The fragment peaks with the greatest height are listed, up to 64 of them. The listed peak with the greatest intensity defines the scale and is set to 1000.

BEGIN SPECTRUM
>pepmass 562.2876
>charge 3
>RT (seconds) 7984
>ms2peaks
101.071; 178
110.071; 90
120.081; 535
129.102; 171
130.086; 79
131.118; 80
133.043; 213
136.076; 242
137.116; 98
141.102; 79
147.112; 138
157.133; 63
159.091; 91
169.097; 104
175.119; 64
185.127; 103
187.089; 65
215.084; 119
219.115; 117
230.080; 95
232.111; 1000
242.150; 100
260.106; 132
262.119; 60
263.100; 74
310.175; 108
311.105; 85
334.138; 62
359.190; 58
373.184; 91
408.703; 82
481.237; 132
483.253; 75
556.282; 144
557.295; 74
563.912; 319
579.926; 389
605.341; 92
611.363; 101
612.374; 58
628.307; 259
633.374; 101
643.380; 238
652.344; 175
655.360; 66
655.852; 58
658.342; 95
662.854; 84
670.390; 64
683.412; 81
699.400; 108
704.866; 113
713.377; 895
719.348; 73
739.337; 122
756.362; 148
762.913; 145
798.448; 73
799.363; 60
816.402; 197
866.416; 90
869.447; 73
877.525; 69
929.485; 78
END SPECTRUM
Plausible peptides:
* C(+57.02)VTDRLAIQFGNYK | almost certain, 99%
Precursor mass error: +0.4 ppm
Matched intensity: 61%
Protein: Biglycan (BGN, P21810)
Location: 354-367
Protein's organism: Homo sapiens
Measured neutral mass: 1683.841 Da
Ions assigned:
- 101.07: imm(Q)
- 120.08: imm(F)
- 129.10: y1-H2O
- 130.09: y1-NH3
- 133.04: a1
- 136.08: imm(Y)
- 147.11: y1
- 157.13: int(LA-CO)
- 185.13: int(LA)
- 232.11: a2
- 242.15: int(IQ)
- 260.11: b2
- 310.18: y2
- 373.18: b6++
- 408.70: b7++
- 481.24: y4
- 556.28: precursor-H2O+++
- 605.34: y10++
- 628.31: y5
- 662.85: y11++
- 704.87: y12-NH3++
- 713.38: y12++
- 739.34: y6-NH3
- 756.36: y6
- 762.91: y13++
- 799.36: b7-NH3
- 816.40: b7
- 869.45: y7
- 929.49: b8

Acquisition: Sample source (organism): Homo sapiens. The protein sample was treated with trypsin for digestion. Fragmentation | HCD.